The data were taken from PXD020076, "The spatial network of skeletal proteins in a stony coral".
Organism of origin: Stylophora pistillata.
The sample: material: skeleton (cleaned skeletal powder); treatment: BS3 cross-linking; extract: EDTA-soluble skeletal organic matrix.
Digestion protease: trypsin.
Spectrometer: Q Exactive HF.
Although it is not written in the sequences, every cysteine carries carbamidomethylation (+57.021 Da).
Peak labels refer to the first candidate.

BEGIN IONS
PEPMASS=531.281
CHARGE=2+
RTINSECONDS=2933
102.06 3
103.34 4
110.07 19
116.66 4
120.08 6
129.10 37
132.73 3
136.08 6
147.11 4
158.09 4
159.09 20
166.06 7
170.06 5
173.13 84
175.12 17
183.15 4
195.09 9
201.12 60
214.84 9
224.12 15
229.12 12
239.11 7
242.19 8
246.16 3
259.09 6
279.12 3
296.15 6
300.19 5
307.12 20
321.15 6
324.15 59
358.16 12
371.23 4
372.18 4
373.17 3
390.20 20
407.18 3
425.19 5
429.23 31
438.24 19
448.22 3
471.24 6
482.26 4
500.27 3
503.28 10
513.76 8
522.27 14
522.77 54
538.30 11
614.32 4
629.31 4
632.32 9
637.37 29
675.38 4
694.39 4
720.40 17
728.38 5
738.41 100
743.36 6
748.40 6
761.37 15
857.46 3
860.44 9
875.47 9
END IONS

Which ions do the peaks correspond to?
110.07 [Imm-H], 136.08 [Imm-Y], 158.09 [y1-NH3], 159.09 [Imm-W], 173.13 [TV-CO internal], 175.12 [y1], 201.12 [TV internal], 239.11 [HT internal], 296.15 [a2], 300.19 [VTV internal], 321.15 [y2-NH3], 324.15 [b2], 407.18 [b3-H2O], 425.19 [b3], 429.23 [y7-H2O++], 438.24 [y7++], 522.27 [parent-H2O++], 522.77 [parent-NH3++], 538.30 [y4], 637.37 [y5], 720.40 [y6-H2O], 738.41 [y6], 857.46 [y7-H2O], 875.47 [y7]

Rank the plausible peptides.
* WHTVTVYR [secure, 98%]